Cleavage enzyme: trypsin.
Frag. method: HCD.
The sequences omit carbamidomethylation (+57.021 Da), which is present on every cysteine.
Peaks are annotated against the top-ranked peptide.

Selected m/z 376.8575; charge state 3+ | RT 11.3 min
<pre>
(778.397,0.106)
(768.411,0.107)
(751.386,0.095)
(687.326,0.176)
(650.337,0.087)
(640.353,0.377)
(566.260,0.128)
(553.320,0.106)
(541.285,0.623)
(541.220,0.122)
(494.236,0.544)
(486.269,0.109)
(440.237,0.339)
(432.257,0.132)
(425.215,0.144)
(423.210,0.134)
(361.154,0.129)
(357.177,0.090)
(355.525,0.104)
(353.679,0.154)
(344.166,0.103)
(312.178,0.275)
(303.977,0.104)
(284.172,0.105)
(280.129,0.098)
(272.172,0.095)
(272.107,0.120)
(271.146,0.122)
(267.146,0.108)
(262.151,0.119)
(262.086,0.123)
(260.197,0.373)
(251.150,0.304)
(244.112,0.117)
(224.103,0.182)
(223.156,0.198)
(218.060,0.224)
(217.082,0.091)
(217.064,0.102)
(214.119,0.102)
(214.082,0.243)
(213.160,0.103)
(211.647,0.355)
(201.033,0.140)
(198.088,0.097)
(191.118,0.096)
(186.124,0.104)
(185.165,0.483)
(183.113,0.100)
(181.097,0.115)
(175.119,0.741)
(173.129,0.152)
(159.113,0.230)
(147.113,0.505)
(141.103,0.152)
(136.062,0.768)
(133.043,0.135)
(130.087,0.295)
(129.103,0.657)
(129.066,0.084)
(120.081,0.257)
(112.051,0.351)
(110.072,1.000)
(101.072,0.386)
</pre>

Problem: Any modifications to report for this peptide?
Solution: Yes; oxidation on M1.

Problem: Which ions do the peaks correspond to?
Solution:
immonium Q 101.07
immonium H 110.07
y1 175.12
b2-CH4SO 198.09
b2 262.09
y4²⁺ 271.15
y2 312.18
p-CH4SO³⁺ 355.53
b3 361.15
y3-NH3 423.21
b4-CH4SO 425.22
y3 440.24
y4 541.29
y5 640.35
y6-NH3 751.39
y6 768.41

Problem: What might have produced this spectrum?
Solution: M(+15.99)NVQVTQHR - 99%